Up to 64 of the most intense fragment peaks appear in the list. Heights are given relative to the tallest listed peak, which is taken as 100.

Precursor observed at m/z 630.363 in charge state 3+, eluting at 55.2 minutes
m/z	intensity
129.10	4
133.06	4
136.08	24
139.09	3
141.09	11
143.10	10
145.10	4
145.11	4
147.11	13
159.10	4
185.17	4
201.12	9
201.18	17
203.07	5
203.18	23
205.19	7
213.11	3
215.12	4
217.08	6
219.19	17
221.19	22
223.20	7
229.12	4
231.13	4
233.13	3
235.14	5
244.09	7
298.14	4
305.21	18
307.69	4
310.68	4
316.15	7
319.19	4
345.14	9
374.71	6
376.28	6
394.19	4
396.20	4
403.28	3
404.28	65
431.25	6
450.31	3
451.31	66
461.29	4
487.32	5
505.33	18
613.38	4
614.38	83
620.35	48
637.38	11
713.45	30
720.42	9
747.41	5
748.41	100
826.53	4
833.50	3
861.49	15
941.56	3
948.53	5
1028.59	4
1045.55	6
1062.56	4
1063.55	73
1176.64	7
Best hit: (+304.21)-VTDQISDIVYK(+304.21)
Chance of being right: 99%
Molecular formula: C71[13C]14H141N19[15N]2O26; Calculated monoisotopic mass: 1888.0767 Da; Matched intensity: 71%; Neutral mass: 1888.067 Da; Residues the ladder does not order: none
Peak assignments: {"y1": 451.31, "y2": 614.38, "y2++": 307.69, "y3": 713.45, "y4": 826.53, "y5": 941.56, "y6": 1028.59, "b1": 404.28, "b2": 505.33, "b3": 620.35, "b4": 748.41, "b5": 861.49, "b6": 948.53, "b7": 1063.55, "b8": 1176.64, "b2-H2O": 487.32, "b7-H2O": 1045.55, "a1": 376.28, "a4": 720.42, "a5": 833.50, "int IS": 201.12, "int SD": 203.07, "int TD": 217.08, "int DI": 229.12, "int DQ": 244.09, "int ISD-H2O": 298.14, "int ISD": 316.15, "int TDQ": 345.14, "Y immonium": 136.08}

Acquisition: Sample from Sus scrofa domesticus. Recorded for this sample: run type: fraction series; strain: Duroc x Landrace x Large White crossbred; material: longissimus dorsi skeletal muscle; multiplexed diets: control (1.31% lysine), lysine deficiency (0.83% lysine), lysine rescue, pooled reference; fraction: 14. Enzyme: trypsin. Instrument = Orbitrap Fusion; fragmentation = HCD.